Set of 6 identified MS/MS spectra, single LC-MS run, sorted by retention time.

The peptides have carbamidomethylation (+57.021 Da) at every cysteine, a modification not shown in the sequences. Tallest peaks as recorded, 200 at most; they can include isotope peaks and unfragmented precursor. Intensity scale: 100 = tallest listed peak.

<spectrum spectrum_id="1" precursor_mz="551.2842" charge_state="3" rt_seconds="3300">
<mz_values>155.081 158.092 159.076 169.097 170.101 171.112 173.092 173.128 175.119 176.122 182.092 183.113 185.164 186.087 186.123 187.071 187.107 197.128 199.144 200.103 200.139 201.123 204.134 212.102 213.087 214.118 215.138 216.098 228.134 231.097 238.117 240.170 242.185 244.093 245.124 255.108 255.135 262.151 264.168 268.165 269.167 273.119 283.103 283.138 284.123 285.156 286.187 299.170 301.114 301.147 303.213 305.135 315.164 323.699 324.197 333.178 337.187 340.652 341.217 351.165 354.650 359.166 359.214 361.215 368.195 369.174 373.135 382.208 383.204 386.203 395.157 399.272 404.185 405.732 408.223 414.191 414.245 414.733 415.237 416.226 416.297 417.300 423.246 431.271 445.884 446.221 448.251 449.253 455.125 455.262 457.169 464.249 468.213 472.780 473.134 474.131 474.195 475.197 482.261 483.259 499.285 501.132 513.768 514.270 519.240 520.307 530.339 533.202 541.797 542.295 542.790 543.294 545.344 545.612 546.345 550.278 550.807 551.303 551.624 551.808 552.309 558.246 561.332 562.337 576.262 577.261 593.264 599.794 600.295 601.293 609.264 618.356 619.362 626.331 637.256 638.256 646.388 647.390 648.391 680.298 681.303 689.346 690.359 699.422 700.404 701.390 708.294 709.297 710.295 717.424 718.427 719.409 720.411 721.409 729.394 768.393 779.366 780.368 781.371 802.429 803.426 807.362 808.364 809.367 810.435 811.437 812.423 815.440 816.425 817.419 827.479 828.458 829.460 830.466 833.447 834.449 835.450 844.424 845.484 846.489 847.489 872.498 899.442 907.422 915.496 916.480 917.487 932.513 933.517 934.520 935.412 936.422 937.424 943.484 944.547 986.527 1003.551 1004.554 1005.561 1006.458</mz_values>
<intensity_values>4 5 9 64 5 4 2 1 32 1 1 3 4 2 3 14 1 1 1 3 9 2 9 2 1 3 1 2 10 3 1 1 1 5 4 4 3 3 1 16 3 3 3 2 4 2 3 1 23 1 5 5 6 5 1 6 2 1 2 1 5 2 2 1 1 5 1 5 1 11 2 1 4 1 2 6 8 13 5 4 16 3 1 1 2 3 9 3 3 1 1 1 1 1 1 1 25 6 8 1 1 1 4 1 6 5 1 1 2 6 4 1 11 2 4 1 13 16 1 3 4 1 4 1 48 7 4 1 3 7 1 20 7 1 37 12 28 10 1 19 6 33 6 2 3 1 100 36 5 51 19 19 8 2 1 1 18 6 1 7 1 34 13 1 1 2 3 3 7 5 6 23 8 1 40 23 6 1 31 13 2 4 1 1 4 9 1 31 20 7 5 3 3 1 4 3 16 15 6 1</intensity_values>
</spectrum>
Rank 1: DRSDYAVQATELKR (prob. 0.99)
Modified residues: none | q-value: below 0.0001 | Protein match: Oxidoreductase, FAD-binding protein (SPO3067, Q5LNY6) | Stretches of unproven order: D1-S3
Identified fragments: 708.294 -> b6 | 717.424 -> y6 | 637.256 -> b5 | 709.297 -> b6 isotope | 807.362 -> b7 | 175.119 -> y1 | 845.484 -> y7 | 646.388 -> y5 | 474.195 -> b4 | 828.458 -> y7-17 | 718.427 -> y6 isotope | 680.298 -> a6 | 779.366 -> a7 | 416.297 -> y3 | 846.489 -> y7 isotope | 808.364 -> b7 isotope | 414.733 -> y7-17^2 | 638.256 -> b5 isotope | 545.344 -> y4 | 647.390 -> y5 isotope | 228.134 -> internal VQ | 200.139 -> y3-17^2 | 829.460 -> y7-17 isotope | 780.368 -> a7 isotope | 475.197 -> b4 isotope | 827.479 -> y7-18 | 681.303 -> a6 isotope | 303.213 -> y2 | 935.412 -> b8 | 354.650 -> b6^2 | 323.699 -> y5^2 | 710.295 -> b6 2nd isotope | 158.092 -> y1-17 | 415.237 -> y7-17^2 isotope | 546.345 -> y4 isotope | 944.547 -> y8 | 171.112 -> internal AV | 255.108 -> b2-17 | 404.185 -> b7^2 | 155.081 -> internal AT-18 | 231.097 -> internal TE | 286.187 -> y2-17 | 700.404 -> y6-17 | 200.103 -> internal QA | 936.422 -> b8 isotope | 417.300 -> y3 isotope | 937.424 -> b8 2nd isotope | 359.166 -> b3 | 545.612 -> p-17^3 | 173.092 -> internal AT | 359.214 -> y6^2 | 847.489 -> y7 2nd isotope | 264.168 -> y4-18^2 | 423.246 -> y7^2 | 781.371 -> a7 2nd isotope | 213.087 -> internal TE-18 | 809.367 -> b7 2nd isotope | 907.422 -> a8 | 648.391 -> y5 2nd isotope | 472.780 -> y8^2 | 609.264 -> a5 | 1006.458 -> b9 | 468.213 -> b8^2 | 299.170 -> internal AVQ | 457.169 -> b4-17 | 176.122 -> y1 isotope | 242.185 -> internal LK | 830.466 -> y7-17 2nd isotope | 399.272 -> y3-17
Likely co-fragmented peptide: GENLLGGEEGK (2+), giving 187.071 -> b2 | 204.134 -> y2 | 301.114 -> b3 | 333.178 -> y3 | 519.240 -> y5 | 576.262 -> y6 | 689.346 -> y7 | 802.429 -> y8

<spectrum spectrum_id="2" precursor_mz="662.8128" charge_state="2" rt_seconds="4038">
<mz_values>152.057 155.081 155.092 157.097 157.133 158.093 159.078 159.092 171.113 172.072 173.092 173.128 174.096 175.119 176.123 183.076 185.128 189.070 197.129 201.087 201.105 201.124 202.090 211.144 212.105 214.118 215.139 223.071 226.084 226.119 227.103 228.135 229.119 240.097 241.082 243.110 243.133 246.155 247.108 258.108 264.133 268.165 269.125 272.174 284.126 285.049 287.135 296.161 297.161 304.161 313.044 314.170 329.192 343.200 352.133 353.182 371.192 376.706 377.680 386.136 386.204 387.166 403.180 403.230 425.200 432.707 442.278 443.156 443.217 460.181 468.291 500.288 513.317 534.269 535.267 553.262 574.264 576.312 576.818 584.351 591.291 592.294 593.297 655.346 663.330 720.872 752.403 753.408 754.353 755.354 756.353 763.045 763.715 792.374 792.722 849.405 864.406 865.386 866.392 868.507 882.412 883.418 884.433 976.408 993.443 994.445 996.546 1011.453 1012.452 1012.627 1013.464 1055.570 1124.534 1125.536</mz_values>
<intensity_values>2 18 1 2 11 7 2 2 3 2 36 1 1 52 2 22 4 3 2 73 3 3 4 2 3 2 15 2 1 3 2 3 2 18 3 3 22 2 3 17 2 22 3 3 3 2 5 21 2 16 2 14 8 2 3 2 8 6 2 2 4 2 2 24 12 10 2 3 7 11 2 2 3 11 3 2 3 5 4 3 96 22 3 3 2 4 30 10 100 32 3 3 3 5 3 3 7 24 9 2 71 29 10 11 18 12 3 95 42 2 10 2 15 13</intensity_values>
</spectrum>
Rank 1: EAIEQYGMVER (prob. 0.99)
Modified residues: none | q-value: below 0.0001 | Protein match: tRNA-cytidine(32) 2-sulfurtransferase (ttcA, Q5LW09) | Stretches of unproven order: E1-A2
Identified fragments: 754.353 -> y6 | 591.291 -> y5 | 1011.453 -> y8 | 201.087 -> b2 | 882.412 -> y7 | 175.119 -> y1 | 1012.452 -> y8 isotope | 173.092 -> a2 | 755.354 -> y6 isotope | 883.418 -> y7 isotope | 865.386 -> y7-17 | 403.230 -> y3 | 183.076 -> b2-18 | 243.133 -> internal IE | 592.294 -> y5 isotope | 296.161 -> b3-18 | 240.097 -> internal EQ-18 | 993.443 -> y8-18 | 258.108 -> internal EQ | 304.161 -> y2 | 1124.534 -> y9 | 215.139 -> internal IE-28 | 314.170 -> b3 | 1125.536 -> y9 isotope | 994.445 -> y8-18 isotope | 425.200 -> b4-18 | 157.133 -> internal AI-28 | 534.269 -> y4 | 1013.464 -> y8 2nd isotope | 432.707 -> y7-18^2 | 866.392 -> y7-17 isotope | 371.192 -> internal IEQ | 158.093 -> y1-17 | 864.406 -> y7-18 | 443.217 -> b4 | 287.135 -> y2-17 | 202.090 -> b2 isotope | 386.204 -> y3-17 | 185.128 -> internal AI | 756.353 -> y6 2nd isotope | 574.264 -> y5-17 | 593.297 -> y5 2nd isotope | 352.133 -> internal YGM | 201.124 -> internal VE-28 | 189.070 -> internal GM | 176.123 -> y1 isotope | 353.182 -> internal IEQ-18 | 377.680 -> y6^2 | 553.262 -> b5-18 | 297.161 -> b3-18 isotope | 229.119 -> internal VE | 174.096 -> a2 isotope

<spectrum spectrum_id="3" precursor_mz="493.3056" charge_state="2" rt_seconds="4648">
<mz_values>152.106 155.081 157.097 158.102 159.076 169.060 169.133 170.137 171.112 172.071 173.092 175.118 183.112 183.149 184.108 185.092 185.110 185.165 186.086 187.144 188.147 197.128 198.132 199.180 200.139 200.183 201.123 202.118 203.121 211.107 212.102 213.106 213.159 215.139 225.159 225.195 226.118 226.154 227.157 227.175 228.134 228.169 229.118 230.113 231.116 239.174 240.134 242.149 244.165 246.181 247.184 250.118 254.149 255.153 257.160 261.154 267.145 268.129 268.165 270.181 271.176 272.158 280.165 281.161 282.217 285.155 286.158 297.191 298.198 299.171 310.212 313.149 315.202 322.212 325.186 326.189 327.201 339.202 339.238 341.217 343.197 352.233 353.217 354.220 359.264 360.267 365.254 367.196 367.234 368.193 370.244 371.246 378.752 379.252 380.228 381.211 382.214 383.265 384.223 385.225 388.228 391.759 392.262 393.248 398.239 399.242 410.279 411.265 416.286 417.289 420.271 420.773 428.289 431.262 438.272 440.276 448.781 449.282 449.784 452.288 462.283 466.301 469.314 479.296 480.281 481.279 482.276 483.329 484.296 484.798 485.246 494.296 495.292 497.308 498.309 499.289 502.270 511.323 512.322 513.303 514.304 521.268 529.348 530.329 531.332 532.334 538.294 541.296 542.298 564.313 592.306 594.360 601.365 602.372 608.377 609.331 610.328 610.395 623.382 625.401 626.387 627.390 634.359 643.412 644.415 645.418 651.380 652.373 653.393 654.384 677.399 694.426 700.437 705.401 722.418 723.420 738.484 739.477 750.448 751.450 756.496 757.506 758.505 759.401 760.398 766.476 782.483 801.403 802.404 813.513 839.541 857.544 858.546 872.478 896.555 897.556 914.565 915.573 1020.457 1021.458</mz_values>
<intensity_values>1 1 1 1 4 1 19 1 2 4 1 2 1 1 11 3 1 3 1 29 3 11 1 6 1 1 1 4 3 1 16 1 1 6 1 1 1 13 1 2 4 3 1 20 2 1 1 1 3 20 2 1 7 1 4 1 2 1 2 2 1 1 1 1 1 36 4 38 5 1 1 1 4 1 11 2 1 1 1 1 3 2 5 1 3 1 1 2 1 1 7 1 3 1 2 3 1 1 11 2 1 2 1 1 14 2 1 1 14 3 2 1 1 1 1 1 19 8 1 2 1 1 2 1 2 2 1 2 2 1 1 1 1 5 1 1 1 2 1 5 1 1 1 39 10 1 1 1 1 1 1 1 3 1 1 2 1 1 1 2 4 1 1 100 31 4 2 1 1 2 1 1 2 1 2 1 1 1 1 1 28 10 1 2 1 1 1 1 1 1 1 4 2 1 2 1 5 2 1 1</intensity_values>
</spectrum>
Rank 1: AGTIINGLVK (prob. 0.99)
Modified residues: none | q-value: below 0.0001 | Protein match: Transcription termination/antitermination protein NusA (nusA, Q5LWL2) | Stretches of unproven order: V9-K10
Identified fragments: 643.412 -> y6 | 530.329 -> y5 | 285.155 -> internal ING | 644.415 -> y6 isotope | 187.144 -> internal TI-28 | 756.496 -> y7 | 246.181 -> y2 | 230.113 -> b3 | 448.781 -> y9-18^2 | 212.102 -> b3-18 | 416.286 -> y4 | 398.239 -> internal IING | 384.223 -> internal NGLV | 197.128 -> internal TI-18 | 325.186 -> b4-18 | 531.332 -> y5 isotope | 449.282 -> y9-18^2 isotope | 254.149 -> internal GTI-18 | 199.180 -> internal II-28 | 215.139 -> internal TI | 914.565 -> y9 | 513.303 -> y5-17 | 857.544 -> y8 | 228.134 -> internal IN | 286.158 -> internal ING isotope | 159.076 -> internal GT | 315.202 -> a4 | 626.387 -> y6-17 | 645.418 -> y6 2nd isotope | 172.071 -> internal NG | 202.118 -> a3 | 359.264 -> y3 | 378.752 -> y7^2 | 343.197 -> b4 | 228.169 -> y2-18 | 417.289 -> y4 isotope | 185.165 -> internal LV-28 | 188.147 -> internal TI-28 isotope | 484.296 -> p-18^2 | 915.573 -> y9 isotope | 609.331 -> b7-18 | 227.175 -> internal II | 399.242 -> internal IING isotope | 171.112 -> internal GL | 231.116 -> b3 isotope | 247.184 -> y2 isotope | 385.225 -> internal NGLV isotope | 270.181 -> internal GLV | 896.555 -> y9-18 | 722.418 -> b8-18 | 420.271 -> y8-18^2 | 326.189 -> b4-18 isotope | 858.546 -> y8 isotope | 449.784 -> y9-18^2 2nd isotope | 438.272 -> b5-18 | 627.390 -> y6-17 isotope | 213.106 -> b3-18 isotope | 484.798 -> p-18^2 isotope | 897.556 -> y9-18 isotope | 341.217 -> internal IIN | 213.159 -> internal LV | 198.132 -> internal TI-18 isotope | 723.420 -> b8-18 isotope | 322.212 -> y6^2 | 514.304 -> y5-17 isotope | 532.334 -> y5 2nd isotope | 739.477 -> y7-17 | 255.153 -> internal GTI-18 isotope | 379.252 -> y7^2 isotope | 272.158 -> internal GTI | 420.773 -> y8-18^2 isotope | 200.183 -> internal II-28 isotope | 839.541 -> y8-18 | 200.139 -> internal IN-28 | 360.267 -> y3 isotope

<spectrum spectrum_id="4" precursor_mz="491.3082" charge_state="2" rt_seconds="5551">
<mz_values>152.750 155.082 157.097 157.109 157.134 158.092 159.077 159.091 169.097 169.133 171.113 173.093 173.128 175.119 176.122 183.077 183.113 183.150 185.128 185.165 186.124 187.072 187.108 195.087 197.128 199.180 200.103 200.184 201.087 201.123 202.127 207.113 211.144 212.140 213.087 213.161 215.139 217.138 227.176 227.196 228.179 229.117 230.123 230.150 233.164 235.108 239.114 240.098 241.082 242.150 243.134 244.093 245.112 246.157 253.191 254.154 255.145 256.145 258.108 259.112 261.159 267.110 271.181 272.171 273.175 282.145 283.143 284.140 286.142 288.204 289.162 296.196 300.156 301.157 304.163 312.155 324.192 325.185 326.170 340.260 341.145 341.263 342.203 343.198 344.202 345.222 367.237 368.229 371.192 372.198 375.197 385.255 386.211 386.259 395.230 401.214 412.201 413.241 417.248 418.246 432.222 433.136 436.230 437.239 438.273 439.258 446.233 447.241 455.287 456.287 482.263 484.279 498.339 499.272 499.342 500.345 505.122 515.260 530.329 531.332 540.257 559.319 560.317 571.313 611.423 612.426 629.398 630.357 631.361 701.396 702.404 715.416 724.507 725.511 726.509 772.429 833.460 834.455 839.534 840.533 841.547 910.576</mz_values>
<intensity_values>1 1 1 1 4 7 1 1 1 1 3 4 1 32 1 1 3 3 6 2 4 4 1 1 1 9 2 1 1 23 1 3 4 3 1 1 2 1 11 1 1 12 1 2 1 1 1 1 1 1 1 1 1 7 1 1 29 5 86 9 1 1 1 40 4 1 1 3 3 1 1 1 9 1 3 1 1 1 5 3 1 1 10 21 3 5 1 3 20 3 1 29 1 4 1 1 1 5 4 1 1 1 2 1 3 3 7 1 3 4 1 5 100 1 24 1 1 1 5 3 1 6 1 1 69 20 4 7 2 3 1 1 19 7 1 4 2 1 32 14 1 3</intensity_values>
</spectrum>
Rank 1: AADLILIPR (prob. 0.99)
Modified residues: none | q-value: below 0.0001 | Protein match: Precorrin-6A synthase [deacetylating] (cobF, Q5LPH4) | Stretches of unproven order: none
Identified fragments: 498.339 -> y4 | 258.108 -> b3 | 611.423 -> y5 | 272.171 -> y2 | 175.119 -> y1 | 839.534 -> y7 | 255.145 -> y2-17 | 385.255 -> y3 | 499.342 -> y4 isotope | 201.123 -> internal DL-28 | 343.198 -> a4 | 612.426 -> y5 isotope | 371.192 -> b4 | 724.507 -> y6 | 840.533 -> y7 isotope | 229.117 -> internal DL | 227.176 -> internal LI | 342.203 -> internal DLI | 199.180 -> internal LI-28 | 300.156 -> internal ADL | 259.112 -> b3 isotope | 725.511 -> y6 isotope | 158.092 -> y1-17 | 484.279 -> b5 | 413.241 -> internal ADLI | 211.144 -> internal IP | 273.175 -> y2 isotope | 386.259 -> y3 isotope | 187.072 -> internal AD | 344.202 -> a4 isotope | 368.229 -> y3-17 | 340.260 -> internal LIL | 183.150 -> internal IP-28 | 455.287 -> internal DLIL | 910.576 -> y8 | 372.198 -> b4 isotope | 228.179 -> internal LI isotope | 176.122 -> y1 isotope | 159.077 -> internal AD-28 | 500.345 -> y4 2nd isotope | 301.157 -> internal ADL isotope | 240.098 -> b3-18 | 726.509 -> y6 2nd isotope | 200.184 -> internal LI-28 isotope | 202.127 -> internal DL-28 isotope | 341.263 -> internal LIL isotope | 157.109 -> y1-18
Likely co-fragmented peptide: VADLTAQAAALAEAR (3+), giving 171.113 -> b2 | 246.157 -> y2 | 286.142 -> b3 | 375.197 -> y3 | 446.233 -> y4 | 559.319 -> y5 | 630.357 -> y6 | 701.396 -> y7 | 772.429 -> y8

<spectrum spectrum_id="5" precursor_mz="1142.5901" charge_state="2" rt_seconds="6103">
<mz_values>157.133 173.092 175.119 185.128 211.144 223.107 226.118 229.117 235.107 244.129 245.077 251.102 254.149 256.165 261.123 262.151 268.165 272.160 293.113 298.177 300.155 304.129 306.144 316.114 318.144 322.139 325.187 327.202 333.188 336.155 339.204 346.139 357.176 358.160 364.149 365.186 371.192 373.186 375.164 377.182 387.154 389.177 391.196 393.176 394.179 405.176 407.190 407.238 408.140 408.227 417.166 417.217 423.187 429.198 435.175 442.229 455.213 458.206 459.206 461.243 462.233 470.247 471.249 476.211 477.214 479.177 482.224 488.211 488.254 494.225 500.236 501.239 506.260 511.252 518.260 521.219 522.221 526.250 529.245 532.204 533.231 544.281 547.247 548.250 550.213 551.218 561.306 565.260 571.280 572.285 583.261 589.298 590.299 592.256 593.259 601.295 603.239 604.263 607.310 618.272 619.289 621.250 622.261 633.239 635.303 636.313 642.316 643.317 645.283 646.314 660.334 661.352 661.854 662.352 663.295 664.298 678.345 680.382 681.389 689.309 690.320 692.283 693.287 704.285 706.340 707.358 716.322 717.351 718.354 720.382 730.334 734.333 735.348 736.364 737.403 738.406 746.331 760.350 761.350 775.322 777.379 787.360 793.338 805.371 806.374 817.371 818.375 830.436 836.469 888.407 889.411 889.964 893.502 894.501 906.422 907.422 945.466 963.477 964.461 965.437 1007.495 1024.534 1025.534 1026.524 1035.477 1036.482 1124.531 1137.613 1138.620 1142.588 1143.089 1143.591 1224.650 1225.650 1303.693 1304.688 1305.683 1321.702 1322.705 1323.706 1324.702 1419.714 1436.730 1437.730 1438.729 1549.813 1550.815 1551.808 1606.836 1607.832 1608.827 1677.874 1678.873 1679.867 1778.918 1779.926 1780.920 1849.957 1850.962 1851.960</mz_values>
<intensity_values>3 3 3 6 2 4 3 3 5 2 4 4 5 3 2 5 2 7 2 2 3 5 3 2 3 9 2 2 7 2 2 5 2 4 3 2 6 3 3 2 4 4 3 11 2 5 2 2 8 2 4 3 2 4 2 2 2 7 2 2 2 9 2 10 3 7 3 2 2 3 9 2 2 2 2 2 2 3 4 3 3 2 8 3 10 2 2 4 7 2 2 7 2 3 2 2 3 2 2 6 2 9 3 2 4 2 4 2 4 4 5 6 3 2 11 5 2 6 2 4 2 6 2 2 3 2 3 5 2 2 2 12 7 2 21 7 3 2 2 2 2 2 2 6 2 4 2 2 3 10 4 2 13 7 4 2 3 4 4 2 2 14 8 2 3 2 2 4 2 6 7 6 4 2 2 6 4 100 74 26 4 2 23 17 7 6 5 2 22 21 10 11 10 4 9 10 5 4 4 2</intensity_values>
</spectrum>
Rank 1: IASYATAGLDPSIMGVGPIHASR (prob. 0.99)
Modified residues: none | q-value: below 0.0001 | Protein match: Acetyl-CoA acetyltransferase (phbA, Q5LXA8) | Stretches of unproven order: I1-A2, P18-I19
Identified fragments: 1321.702 -> y13 | 1322.705 -> y13 isotope | 1323.706 -> y13 2nd isotope | 1436.730 -> y14 | 1606.836 -> y16 | 737.403 -> y7 | 1607.832 -> y16 isotope | 1437.730 -> y14 isotope | 1024.534 -> y10 | 893.502 -> y9 | 393.176 -> internal ASYA | 1677.874 -> y17 | 1678.873 -> y17 isotope | 1779.926 -> y18 isotope | 1608.827 -> y16 2nd isotope | 1778.918 -> y18 | 470.247 -> y4 | 322.139 -> internal ASY | 1025.534 -> y10 isotope | 1143.089 -> p^2 isotope | 738.406 -> y7 isotope | 894.501 -> y9 isotope | 589.298 -> b6-18 | 1438.729 -> y14 2nd isotope | 333.188 -> y3 | 272.160 -> b3 | 185.128 -> b2 | 1142.588 -> p^2 | 1304.688 -> y13-17 | 680.382 -> y6 | 1143.591 -> p^2 2nd isotope | 1549.813 -> y15 | 661.352 -> y13^2 | 304.129 -> internal ASY-18 | 717.351 -> b8-18 | 1550.815 -> y15 isotope | 262.151 -> y2 | 254.149 -> b3-18 | 660.334 -> b7-18 | 235.107 -> internal YA | 1780.920 -> y18 2nd isotope | 251.102 -> internal SY | 1850.962 -> y19 isotope | 223.107 -> internal SY-28 | 1679.867 -> y17 2nd isotope | 963.477 -> b10 | 1137.613 -> y11 | 1849.957 -> y19 | 1224.650 -> y12 | 1324.702 -> y13 3rd isotope | 1305.683 -> y13-17 isotope | 173.092 -> internal AT | 318.144 -> internal YAT-18 | 661.854 -> y13^2 isotope | 226.118 -> internal ATA-18 | 175.119 -> y1 | 229.117 -> internal LD | 945.466 -> b10-18 | 417.217 -> b4-18 | 157.133 -> a2 | 836.469 -> y8 | 718.354 -> b8-18 isotope | 678.345 -> b7 | 1138.620 -> y11 isotope | 1225.650 -> y12 isotope | 357.176 -> internal AGLD | 1303.693 -> y13-18 | 607.310 -> b6 | 244.129 -> internal ATA | 720.382 -> y7-17 | 506.260 -> b5 | 298.177 -> internal PSI | 471.249 -> y4 isotope | 394.179 -> internal ASYA isotope | 590.299 -> b6-18 isotope | 1551.808 -> y15 2nd isotope | 1419.714 -> y14-17 | 830.436 -> b9-18 | 407.190 -> internal YATA | 423.187 -> internal SYAT | 681.389 -> y6 isotope | 662.352 -> y13^2 2nd isotope | 1851.960 -> y19 2nd isotope | 268.165 -> internal GPI | 336.155 -> internal YAT | 488.254 -> b5-18 | 211.144 -> internal PI | 889.964 -> y18^2

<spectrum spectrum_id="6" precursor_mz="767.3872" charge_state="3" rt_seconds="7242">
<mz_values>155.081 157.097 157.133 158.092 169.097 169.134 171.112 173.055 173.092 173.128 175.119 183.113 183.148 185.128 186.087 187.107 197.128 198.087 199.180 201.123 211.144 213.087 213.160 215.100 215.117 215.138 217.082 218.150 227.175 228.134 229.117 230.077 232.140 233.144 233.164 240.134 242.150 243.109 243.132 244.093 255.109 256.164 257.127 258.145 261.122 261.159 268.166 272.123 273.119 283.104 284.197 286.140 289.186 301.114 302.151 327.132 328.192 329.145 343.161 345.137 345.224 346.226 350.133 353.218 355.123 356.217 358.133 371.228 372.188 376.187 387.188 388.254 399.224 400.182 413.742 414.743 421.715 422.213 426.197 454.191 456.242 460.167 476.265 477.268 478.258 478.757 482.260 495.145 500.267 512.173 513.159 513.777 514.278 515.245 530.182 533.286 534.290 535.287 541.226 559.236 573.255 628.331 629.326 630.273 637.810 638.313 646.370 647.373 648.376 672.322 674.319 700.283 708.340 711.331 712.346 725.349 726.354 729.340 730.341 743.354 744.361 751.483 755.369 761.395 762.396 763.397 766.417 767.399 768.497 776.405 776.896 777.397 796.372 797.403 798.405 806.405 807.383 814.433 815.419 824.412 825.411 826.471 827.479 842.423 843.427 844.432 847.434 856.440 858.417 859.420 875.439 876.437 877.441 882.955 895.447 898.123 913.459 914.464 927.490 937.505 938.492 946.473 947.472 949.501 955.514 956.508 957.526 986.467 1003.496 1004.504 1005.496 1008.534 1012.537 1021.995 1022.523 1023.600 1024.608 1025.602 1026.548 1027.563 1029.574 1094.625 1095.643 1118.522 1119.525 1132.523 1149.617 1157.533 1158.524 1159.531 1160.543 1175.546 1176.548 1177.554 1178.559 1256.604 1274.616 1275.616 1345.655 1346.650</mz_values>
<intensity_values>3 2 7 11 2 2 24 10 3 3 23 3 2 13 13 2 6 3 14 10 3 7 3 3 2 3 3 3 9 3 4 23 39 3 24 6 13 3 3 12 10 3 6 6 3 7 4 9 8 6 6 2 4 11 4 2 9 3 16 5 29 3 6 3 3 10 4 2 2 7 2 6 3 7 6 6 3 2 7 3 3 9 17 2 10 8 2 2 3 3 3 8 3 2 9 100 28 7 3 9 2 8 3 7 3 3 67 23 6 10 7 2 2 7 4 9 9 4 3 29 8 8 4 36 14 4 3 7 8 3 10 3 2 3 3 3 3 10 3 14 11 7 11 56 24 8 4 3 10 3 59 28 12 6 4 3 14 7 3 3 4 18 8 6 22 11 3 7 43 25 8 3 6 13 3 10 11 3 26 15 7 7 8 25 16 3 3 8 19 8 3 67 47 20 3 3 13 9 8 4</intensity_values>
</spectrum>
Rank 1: LGLSEQDVIAVGDGANDLGMLGR (prob. 0.99)
Modified residues: none | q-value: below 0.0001 | Protein match: Phosphoserine phosphatase (serB-2, Q5LN59) | Stretches of unproven order: L1-G2
Identified fragments: 533.286 -> y5 | 646.370 -> y6 | 1175.546 -> y12 | 875.439 -> y8 | 842.423 -> b8 | 1176.548 -> y12 isotope | 1003.496 -> y10 | 232.140 -> y2 | 761.395 -> y7 | 345.224 -> y3 | 743.354 -> b7 | 534.290 -> y5 isotope | 876.437 -> y8 isotope | 1026.548 -> b10 | 1004.504 -> y10 isotope | 1118.522 -> y11 | 171.112 -> b2 | 843.427 -> b8 isotope | 175.119 -> y1 | 230.077 -> internal ND | 647.373 -> y6 isotope | 955.514 -> b9 | 1177.554 -> y12 2nd isotope | 1158.524 -> y12-17 | 946.473 -> y9 | 476.265 -> y4 | 343.161 -> internal QDV | 1119.525 -> y11 isotope | 762.396 -> y7 isotope | 824.412 -> b8-18 | 186.087 -> internal AN | 1274.616 -> y13 | 185.128 -> internal IA | 244.093 -> internal QD | 877.441 -> y8 2nd isotope | 825.411 -> b8-18 isotope | 158.092 -> y1-17 | 301.114 -> internal AND | 814.433 -> a8 | 173.055 -> internal GD | 858.417 -> y8-17 | 201.123 -> internal LS | 725.349 -> b7-18 | 1275.616 -> y13 isotope | 272.123 -> internal VGD | 460.167 -> internal SEQD | 628.331 -> b6 | 947.472 -> y9 isotope | 744.361 -> b7 isotope | 1159.531 -> y12-17 isotope | 1157.533 -> y12-18 | 1345.655 -> y14 | 844.432 -> b8 2nd isotope | 986.467 -> y10-17 | 157.133 -> internal IA-28 | 400.182 -> internal NDLG | 284.197 -> b3 | 240.134 -> internal GLS-18 | 258.145 -> internal GLS | 648.376 -> y6 2nd isotope | 358.133 -> internal DGAN | 302.151 -> internal LGM | 1346.650 -> y14 isotope | 763.397 -> y7 2nd isotope | 229.117 -> internal DL | 1008.534 -> b10-18 | 233.144 -> y2 isotope | 346.226 -> y3 isotope | 1256.604 -> y13-18 | 456.242 -> internal QDVI | 183.113 -> internal LS-18 | 228.134 -> internal AVG | 1178.559 -> y12 3rd isotope | 399.224 -> internal DVIA | 243.109 -> internal GAN | 213.160 -> internal VI | 1160.543 -> y12-17 2nd isotope | 329.145 -> internal VGDG | 859.420 -> y8-17 isotope | 353.218 -> b4-18 | 638.313 -> y13^2 isotope | 937.505 -> b9-18 | 217.082 -> internal SE | 500.267 -> b5 | 173.128 -> internal LS-28 | 637.810 -> y13^2 | 157.097 -> internal VG | 371.228 -> b4 | 477.268 -> y4 isotope | 482.260 -> b5-18 | 286.140 -> internal DLG | 387.188 -> internal GLSE

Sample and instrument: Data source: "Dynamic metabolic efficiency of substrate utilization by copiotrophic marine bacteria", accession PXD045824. Species in the dataset: Alteromonas macleodii and Ruegeria pomeroyi DSS-3. Conditions of this sample: strain: DSS-3; material: cells; medium: acetate. Proteins were subjected to digestion with trypsin. Data were collected on Orbitrap Fusion.